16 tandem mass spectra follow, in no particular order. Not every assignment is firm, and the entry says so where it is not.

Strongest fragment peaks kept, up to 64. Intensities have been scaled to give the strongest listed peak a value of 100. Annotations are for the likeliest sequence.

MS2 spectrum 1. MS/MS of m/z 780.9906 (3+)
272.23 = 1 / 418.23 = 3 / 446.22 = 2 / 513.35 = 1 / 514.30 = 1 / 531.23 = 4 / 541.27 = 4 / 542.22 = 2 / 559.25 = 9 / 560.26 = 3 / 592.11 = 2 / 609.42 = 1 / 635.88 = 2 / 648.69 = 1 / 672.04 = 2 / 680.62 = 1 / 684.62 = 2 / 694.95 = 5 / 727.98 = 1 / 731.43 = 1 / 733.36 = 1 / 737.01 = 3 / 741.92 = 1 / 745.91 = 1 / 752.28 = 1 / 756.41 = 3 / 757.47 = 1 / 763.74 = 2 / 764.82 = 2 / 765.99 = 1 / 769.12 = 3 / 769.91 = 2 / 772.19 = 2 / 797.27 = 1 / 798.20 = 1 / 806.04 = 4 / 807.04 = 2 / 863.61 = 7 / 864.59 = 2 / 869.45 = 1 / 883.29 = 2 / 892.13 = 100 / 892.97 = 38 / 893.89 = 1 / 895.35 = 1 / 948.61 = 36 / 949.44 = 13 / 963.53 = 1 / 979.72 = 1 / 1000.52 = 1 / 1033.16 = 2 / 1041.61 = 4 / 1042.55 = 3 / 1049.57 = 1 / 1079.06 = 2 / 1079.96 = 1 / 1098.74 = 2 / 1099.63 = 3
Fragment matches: nothing assigned
Proposed sequence: no confident match
Observed mass: 2339.950 Da

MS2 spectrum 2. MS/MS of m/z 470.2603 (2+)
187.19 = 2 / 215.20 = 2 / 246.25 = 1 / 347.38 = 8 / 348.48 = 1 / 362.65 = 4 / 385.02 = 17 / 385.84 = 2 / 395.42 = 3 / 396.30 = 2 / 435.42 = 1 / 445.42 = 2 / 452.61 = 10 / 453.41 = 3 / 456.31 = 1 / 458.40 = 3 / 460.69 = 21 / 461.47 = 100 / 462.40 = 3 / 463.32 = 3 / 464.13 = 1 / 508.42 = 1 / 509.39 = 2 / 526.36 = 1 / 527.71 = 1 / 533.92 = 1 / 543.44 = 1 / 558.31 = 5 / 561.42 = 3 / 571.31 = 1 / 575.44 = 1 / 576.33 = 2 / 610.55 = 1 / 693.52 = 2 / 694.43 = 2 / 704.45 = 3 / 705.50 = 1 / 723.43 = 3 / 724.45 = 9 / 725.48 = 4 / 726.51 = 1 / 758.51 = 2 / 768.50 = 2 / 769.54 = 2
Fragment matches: y(3)+ = 347.38 | prec-H2O++ = 461.47 | b(4)-NH3+ = 463.32 | y(5)+ = 561.42 | b(6)+ = 694.43 | y(6)+ = 724.45 | y(6)+ M+1 = 725.48
Proposed sequence: QSYTLTVK
Confidence in the match: 85%
Lower-ranked matches: none in contention
Modifications: none | Calculated monoisotopic mass: 938.5073 Da | Precursor mass error: -1.3 ppm | Observed mass: 938.506 Da | Order taken from the database: Q1-S2, T4-L5, V7-K8

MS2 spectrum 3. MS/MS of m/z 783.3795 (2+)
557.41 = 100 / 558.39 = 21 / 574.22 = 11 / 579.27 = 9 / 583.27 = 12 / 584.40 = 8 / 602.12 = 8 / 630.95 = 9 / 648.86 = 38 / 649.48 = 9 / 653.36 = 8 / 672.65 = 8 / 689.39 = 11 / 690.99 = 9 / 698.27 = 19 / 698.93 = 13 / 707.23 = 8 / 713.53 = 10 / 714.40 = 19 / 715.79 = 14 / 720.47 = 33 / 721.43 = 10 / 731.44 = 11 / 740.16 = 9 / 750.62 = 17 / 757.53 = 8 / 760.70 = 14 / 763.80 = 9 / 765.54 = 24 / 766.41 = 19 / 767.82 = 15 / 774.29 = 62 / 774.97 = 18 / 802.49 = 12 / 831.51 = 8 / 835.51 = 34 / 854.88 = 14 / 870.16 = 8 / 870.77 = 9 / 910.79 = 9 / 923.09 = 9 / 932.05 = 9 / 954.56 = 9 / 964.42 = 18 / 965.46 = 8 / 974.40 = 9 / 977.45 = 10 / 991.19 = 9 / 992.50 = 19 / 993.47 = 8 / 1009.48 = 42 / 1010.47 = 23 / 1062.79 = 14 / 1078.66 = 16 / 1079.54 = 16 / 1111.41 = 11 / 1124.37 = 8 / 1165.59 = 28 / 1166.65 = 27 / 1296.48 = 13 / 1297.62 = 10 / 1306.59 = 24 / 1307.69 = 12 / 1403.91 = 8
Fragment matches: nothing assigned
Proposed sequence: unknown
Observed mass: 1564.744 Da

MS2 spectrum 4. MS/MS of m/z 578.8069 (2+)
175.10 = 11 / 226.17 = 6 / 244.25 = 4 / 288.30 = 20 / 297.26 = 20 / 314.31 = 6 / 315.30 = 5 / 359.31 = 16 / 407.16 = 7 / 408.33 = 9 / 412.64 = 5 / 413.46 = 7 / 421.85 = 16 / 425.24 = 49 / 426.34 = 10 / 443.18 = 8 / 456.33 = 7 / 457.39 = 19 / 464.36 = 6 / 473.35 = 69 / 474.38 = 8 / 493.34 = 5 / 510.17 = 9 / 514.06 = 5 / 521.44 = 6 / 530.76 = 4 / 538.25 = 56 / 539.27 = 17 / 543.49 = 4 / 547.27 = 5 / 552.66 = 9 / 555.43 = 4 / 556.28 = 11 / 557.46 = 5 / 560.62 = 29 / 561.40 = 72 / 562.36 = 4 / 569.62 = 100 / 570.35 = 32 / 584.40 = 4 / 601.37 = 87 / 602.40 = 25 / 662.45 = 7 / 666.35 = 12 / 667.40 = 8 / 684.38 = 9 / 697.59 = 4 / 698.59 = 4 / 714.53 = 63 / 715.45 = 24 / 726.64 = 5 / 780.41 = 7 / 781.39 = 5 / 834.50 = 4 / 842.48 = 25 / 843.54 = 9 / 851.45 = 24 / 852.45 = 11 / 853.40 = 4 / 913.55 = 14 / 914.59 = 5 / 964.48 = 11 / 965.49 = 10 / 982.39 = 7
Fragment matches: nothing assigned
Proposed sequence: no confident match
Observed mass: 1155.599 Da

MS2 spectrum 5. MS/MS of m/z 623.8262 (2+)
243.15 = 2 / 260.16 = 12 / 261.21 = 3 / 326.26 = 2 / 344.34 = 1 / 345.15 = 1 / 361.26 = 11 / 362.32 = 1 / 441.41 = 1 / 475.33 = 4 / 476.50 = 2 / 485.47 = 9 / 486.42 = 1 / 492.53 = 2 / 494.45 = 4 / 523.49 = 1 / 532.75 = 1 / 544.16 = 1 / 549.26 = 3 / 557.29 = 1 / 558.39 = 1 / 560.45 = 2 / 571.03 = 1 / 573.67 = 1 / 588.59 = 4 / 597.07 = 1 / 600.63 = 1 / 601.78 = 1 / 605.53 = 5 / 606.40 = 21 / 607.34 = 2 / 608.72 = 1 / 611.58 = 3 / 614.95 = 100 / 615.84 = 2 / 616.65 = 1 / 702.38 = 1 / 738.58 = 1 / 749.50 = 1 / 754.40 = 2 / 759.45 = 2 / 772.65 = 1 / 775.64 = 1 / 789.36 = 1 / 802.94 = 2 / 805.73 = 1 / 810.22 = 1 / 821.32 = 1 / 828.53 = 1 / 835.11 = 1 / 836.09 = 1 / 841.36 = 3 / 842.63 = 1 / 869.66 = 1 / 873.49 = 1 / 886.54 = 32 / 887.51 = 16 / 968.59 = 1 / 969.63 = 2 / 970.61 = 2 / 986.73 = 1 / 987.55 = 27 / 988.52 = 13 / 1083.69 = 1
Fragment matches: b(2)+ = 260.16 | y(2)+ = 261.21 | b(3)+ = 361.26 | b(3)+ M+1 = 362.32 | y(4)+ = 475.33 | y(4)+ M+1 = 476.50 | y(9)-H2O++ = 485.47 | y(9)++ = 494.45 | y(10)-H2O++ = 549.26 | y(5)+ = 588.59 | prec-H2O++ = 614.95 | b(7)-H2O+ = 754.40 | y(8)+ = 886.54 | y(8)+ M+1 = 887.51 | y(9)-H2O+ = 969.63 | y(9)+ = 987.55 | y(9)+ M+1 = 988.52
Proposed sequence: MQTPSNITLNK
Confidence in the match: 99%
Lower-ranked matches: none in contention
Modifications: none | Calculated monoisotopic mass: 1245.6387 Da | Precursor mass error: -0.7 ppm | Observed mass: 1245.638 Da | Order taken from the database: M1-Q2, P4-N6, T8-L9, N10-K11

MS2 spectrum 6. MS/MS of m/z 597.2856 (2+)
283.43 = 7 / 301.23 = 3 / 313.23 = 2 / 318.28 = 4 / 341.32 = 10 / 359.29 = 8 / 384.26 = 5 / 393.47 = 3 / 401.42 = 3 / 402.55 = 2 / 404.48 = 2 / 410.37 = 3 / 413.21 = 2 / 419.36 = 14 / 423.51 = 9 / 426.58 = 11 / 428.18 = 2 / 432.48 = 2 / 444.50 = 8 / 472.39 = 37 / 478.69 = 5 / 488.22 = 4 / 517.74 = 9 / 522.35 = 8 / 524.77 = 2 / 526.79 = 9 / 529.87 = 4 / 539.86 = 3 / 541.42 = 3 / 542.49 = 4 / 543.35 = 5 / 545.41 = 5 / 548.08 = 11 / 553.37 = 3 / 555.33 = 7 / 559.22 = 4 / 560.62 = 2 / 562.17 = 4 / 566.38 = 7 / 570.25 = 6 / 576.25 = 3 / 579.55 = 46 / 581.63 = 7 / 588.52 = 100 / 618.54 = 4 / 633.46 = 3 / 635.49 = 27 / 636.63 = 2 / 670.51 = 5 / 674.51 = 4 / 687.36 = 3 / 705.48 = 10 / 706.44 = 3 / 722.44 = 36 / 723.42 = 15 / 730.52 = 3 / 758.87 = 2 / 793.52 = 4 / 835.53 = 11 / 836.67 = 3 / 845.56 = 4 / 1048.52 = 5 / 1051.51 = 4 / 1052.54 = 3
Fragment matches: nothing assigned
Proposed sequence: unassigned
Observed mass: 1192.557 Da

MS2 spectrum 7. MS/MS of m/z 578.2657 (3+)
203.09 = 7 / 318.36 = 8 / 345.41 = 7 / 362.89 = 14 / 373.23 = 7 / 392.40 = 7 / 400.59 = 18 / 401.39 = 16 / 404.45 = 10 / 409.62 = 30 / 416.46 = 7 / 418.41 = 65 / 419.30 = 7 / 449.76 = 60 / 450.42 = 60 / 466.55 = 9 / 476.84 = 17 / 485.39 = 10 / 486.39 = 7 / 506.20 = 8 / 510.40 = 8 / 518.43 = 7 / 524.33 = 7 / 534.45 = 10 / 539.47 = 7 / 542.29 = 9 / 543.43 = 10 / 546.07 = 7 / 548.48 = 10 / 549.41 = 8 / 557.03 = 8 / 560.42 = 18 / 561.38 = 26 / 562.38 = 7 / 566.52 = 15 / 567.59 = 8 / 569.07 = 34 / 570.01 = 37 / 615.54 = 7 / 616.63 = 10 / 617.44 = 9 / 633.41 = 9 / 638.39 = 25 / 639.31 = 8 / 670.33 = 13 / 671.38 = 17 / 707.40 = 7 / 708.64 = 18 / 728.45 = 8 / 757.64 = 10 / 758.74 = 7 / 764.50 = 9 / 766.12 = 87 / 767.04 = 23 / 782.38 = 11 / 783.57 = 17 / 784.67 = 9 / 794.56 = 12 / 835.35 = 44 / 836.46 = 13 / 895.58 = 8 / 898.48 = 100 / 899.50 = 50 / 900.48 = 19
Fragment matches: nothing assigned
Proposed sequence: not identified
Observed mass: 1731.775 Da

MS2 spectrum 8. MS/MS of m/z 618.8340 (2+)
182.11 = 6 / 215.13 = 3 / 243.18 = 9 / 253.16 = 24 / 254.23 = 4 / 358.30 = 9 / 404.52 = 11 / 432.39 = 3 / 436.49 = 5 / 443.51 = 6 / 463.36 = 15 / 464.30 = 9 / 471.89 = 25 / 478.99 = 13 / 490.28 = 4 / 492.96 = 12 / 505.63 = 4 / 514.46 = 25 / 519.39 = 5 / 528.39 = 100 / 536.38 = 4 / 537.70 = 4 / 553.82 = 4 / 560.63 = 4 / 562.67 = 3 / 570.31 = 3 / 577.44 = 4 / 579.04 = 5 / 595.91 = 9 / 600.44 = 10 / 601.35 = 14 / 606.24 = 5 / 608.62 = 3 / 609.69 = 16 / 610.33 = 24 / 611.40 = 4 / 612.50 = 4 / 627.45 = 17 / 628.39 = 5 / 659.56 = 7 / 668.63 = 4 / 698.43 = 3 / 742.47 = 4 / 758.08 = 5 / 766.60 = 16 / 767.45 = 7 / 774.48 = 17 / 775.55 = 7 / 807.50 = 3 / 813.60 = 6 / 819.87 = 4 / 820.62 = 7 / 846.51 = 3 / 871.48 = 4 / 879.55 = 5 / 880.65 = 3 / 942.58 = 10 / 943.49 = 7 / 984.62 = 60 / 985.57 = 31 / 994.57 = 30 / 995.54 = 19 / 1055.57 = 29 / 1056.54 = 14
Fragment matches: nothing assigned
Proposed sequence: no reliable match
Observed mass: 1235.653 Da

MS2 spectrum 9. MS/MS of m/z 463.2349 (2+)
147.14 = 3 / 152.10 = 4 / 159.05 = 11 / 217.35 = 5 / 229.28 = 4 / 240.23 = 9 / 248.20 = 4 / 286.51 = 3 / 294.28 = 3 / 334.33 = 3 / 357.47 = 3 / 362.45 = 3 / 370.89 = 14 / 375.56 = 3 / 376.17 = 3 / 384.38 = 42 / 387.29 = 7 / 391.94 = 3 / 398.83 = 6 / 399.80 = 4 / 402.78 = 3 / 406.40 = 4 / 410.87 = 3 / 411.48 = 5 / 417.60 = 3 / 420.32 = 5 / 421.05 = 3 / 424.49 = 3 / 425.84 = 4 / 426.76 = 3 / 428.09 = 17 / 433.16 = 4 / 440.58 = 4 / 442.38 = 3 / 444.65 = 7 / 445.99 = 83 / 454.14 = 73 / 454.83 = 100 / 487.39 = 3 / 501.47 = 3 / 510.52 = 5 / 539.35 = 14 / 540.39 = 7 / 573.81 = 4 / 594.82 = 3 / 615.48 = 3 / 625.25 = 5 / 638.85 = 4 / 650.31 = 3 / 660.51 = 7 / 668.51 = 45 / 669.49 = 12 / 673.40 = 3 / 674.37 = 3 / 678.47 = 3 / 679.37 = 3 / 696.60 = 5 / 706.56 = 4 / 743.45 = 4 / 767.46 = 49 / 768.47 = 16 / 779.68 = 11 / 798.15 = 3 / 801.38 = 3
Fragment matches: y(1)+ = 147.14 | b(2)+ = 159.05 | b(3)-H2O+ = 240.23 | y(2)+ = 248.20 | y(6)++ = 384.38 | b(4)+ = 387.29 | y(7)++ = 428.09 | prec-H2O++ = 454.14 | y(4)+ = 539.35 | y(5)+ = 668.51 | y(5)+ M+1 = 669.49 | b(6)+ = 678.47 | y(6)+ = 767.46 | y(6)+ M+1 = 768.47 | b(7)+ = 779.68
Proposed sequence: ASVEQYTK
Confidence in the match: 95%
Lower-ranked matches: none in contention
Modifications: none | Calculated monoisotopic mass: 924.4553 Da | Precursor mass error: -0.0 ppm | Observed mass: 924.455 Da | Order taken from the database: Q5-Y6

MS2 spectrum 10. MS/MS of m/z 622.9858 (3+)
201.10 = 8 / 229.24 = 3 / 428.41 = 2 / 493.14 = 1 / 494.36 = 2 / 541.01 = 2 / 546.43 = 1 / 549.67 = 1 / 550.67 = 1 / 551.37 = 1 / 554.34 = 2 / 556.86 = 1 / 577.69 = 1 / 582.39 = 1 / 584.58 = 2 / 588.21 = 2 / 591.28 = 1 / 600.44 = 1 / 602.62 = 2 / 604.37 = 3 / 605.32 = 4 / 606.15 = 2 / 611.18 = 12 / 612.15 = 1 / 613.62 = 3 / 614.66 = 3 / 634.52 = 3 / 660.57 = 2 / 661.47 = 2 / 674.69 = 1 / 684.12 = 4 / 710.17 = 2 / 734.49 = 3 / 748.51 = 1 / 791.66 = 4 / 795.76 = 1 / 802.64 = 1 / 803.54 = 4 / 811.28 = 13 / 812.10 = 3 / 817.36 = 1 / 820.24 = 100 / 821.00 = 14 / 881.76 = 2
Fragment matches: a(2)+ = 201.10 | b(2)+ = 229.24 | y(11)++ = 634.52 | y(12)++ = 684.12 | y(13)++ = 734.49 | y(14)++ = 791.66 | y(15)-H2O++ or y(15)-NH3++ = 811.28 | y(15)++ = 820.24
Proposed sequence: DIGNTVIVVEHDEDAIK
Confidence in the match: 90%
Lower-ranked matches: none in contention
Modifications: none | Calculated monoisotopic mass: 1865.9371 Da | Precursor mass error: -0.8 ppm | Observed mass: 1865.936 Da | Order taken from the database: D1-I2, I7-K17

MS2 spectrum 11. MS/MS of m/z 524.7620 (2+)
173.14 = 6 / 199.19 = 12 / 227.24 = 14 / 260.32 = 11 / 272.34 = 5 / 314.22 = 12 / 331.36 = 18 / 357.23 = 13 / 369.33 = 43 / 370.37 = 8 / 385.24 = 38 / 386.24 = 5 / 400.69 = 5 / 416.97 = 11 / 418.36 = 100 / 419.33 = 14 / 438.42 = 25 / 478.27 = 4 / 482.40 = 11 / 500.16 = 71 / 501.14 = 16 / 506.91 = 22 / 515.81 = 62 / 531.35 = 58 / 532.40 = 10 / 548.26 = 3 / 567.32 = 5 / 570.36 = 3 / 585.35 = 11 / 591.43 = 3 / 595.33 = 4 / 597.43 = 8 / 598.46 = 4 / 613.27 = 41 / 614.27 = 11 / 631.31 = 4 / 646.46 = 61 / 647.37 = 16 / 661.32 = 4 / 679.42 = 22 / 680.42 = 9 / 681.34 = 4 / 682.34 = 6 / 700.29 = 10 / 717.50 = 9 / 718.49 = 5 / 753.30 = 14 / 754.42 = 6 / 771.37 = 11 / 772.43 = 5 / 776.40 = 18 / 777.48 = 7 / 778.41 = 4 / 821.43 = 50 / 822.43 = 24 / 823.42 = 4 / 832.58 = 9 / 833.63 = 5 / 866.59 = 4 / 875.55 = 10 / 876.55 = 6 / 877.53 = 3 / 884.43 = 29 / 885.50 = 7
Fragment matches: b(2)-H2O+ = 199.19 | y(2)+ = 260.32 | b(3)-H2O+ or y(3)-NH3+ = 314.22 | y(3)+ = 331.36 | b(4)-H2O+ = 385.24 | b(4)-H2O+ M+1 = 386.24 | y(8)++ = 416.97 | y(4)+ = 418.36 | y(4)+ M+1 = 419.33 | b(5)-H2O+ = 500.16 | b(5)-H2O+ M+1 = 501.14 | prec-H2O++ = 515.81 | y(5)+ = 531.35 | y(5)+ M+1 = 532.40 | b(6)-H2O+ = 613.27 | b(6)-H2O+ M+1 = 614.27 | b(6)+ = 631.31 | y(6)+ = 646.46 | y(6)+ M+1 = 647.37 | b(7)-H2O+ = 700.29 | y(7)+ = 717.50 | b(8)-H2O+ = 771.37 | b(8)-H2O+ M+1 = 772.43 | y(8)+ = 832.58 | y(8)+ M+1 = 833.63 | b(9)-H2O+ = 884.43 | b(9)-H2O+ M+1 = 885.50
Proposed sequence: ESDADISALK
Confidence in the match: 99%
Lower-ranked matches: none in contention
Modifications: none | Calculated monoisotopic mass: 1047.5084 Da | Precursor mass error: +1.0 ppm | Observed mass: 1047.509 Da | Order taken from the database: E1-S2, L9-K10

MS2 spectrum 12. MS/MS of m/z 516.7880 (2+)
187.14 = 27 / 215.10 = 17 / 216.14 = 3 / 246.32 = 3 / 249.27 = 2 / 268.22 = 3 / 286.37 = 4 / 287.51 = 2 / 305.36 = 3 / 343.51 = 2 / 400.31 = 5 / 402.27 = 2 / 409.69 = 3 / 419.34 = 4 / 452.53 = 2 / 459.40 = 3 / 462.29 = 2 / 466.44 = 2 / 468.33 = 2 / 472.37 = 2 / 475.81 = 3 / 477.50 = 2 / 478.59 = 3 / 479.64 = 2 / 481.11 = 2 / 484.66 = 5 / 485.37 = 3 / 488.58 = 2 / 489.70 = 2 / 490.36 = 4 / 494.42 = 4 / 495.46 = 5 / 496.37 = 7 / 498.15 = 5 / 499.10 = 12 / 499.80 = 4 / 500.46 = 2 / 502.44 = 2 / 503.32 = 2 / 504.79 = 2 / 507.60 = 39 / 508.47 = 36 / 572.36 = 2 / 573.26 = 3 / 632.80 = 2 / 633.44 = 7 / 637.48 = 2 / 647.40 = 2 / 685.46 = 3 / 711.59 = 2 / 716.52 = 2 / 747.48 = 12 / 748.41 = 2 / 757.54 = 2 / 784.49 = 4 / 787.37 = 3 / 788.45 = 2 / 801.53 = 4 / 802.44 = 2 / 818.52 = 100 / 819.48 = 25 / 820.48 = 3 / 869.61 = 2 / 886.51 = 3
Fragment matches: a(2)+ = 187.14 | b(2)+ = 215.10 | b(3)-H2O+ = 268.22 | b(3)+ = 286.37 | y(3)+ = 305.36 | b(4)+ = 400.31 | y(4)+ = 419.34 | a(5)+ = 485.37 | b(5)-H2O+ = 495.46 | b(5)-NH3+ = 496.37 | y(5)-NH3+ = 503.32 | prec-H2O++ = 507.60 | y(6)+ = 633.44 | y(7)+ = 747.48 | y(7)+ M+1 = 748.41 | y(8)-NH3+ = 801.53 | y(8)-NH3+ M+1 = 802.44 | y(8)+ = 818.52 | y(8)+ M+1 = 819.48 | b(9)+ = 886.51
Proposed sequence: TIANLTNGTK
Confidence in the match: 98%
Lower-ranked matches: none in contention
Modifications: none | Calculated monoisotopic mass: 1031.5611 Da | Precursor mass error: +0.3 ppm | Observed mass: 1031.561 Da | Order taken from the database: T1-I2, L5-T6, G8-T9

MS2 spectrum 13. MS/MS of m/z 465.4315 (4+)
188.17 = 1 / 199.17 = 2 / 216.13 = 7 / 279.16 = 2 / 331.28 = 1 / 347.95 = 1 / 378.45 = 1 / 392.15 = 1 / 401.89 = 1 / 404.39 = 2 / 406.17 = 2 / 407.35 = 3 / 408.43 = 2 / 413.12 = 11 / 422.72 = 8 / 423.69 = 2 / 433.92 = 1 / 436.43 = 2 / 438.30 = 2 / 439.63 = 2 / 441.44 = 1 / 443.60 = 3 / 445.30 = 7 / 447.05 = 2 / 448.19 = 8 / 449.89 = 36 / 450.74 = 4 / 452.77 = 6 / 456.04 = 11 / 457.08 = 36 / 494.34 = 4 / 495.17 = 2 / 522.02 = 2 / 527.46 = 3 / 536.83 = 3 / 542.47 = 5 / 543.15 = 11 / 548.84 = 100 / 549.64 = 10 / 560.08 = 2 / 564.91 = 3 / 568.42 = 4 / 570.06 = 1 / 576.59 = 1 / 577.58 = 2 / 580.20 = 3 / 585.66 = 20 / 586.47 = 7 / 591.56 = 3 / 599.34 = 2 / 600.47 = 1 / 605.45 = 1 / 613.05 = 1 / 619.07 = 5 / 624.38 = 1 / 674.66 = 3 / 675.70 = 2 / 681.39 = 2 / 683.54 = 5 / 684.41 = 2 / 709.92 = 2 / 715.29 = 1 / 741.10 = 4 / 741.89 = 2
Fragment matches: nothing assigned
Proposed sequence: unassigned
Observed mass: 1857.697 Da

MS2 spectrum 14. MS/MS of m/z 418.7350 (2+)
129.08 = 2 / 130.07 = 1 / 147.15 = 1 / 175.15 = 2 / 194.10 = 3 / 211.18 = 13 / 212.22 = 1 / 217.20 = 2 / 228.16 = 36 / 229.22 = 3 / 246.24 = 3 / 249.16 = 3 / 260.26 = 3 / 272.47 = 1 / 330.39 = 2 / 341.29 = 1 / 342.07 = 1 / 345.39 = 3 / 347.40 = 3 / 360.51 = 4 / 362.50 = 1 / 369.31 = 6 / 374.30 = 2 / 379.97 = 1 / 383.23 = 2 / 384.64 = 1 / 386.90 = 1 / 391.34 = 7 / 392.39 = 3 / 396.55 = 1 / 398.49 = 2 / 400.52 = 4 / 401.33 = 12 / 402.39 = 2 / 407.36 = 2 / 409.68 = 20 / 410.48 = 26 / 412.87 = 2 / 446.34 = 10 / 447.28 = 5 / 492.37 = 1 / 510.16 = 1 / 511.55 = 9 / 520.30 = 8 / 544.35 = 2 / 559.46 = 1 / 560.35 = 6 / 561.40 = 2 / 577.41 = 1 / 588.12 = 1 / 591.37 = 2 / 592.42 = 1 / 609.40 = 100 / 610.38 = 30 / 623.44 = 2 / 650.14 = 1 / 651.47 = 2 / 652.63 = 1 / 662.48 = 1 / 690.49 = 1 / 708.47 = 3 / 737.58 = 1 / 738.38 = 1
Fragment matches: nothing assigned
Proposed sequence: unidentified
Observed mass: 835.455 Da

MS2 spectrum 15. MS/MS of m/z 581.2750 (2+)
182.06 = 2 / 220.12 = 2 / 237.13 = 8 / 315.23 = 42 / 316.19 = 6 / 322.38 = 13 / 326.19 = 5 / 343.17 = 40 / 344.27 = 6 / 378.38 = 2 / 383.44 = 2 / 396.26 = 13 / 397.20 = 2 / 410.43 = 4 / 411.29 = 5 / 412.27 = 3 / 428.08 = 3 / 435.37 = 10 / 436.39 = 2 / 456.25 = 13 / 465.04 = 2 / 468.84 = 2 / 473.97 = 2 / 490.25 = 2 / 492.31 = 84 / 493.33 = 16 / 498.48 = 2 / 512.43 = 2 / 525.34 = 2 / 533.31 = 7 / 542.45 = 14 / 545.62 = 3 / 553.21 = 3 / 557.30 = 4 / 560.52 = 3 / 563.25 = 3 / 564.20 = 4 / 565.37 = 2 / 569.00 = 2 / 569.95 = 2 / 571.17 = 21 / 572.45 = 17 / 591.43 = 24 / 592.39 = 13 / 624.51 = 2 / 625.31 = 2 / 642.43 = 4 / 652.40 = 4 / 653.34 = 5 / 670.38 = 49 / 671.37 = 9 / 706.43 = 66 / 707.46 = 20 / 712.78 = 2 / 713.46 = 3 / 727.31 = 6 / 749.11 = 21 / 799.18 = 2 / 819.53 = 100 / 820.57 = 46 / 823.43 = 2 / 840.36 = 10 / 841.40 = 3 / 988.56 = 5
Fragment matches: nothing assigned
Proposed sequence: no confident match
Observed mass: 1160.535 Da

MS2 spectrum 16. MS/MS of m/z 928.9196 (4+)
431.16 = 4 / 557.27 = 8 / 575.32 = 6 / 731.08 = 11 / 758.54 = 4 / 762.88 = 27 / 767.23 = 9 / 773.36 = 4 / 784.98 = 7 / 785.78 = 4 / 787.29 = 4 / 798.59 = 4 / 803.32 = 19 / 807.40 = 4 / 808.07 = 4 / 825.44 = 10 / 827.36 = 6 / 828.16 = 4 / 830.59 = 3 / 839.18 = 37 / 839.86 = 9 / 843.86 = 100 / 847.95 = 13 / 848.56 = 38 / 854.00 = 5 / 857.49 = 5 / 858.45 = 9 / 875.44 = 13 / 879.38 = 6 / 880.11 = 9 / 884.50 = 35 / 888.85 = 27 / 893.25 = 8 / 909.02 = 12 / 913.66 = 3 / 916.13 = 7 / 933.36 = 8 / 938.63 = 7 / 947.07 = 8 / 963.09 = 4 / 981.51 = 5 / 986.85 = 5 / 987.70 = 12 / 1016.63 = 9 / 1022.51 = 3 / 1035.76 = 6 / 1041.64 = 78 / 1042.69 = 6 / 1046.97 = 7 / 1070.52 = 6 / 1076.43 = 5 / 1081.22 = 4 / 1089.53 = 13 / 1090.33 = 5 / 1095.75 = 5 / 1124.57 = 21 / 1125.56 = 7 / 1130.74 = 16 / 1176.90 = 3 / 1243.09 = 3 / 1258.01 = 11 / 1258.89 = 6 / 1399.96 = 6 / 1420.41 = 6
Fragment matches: nothing assigned
Proposed sequence: none found
Observed mass: 3711.649 Da

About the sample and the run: Species listed for the study: Bathymodiolus thermophilus and Bathymodiolus azoricus. Digest: trypsin. Fragment tolerance: 0.5 m/z.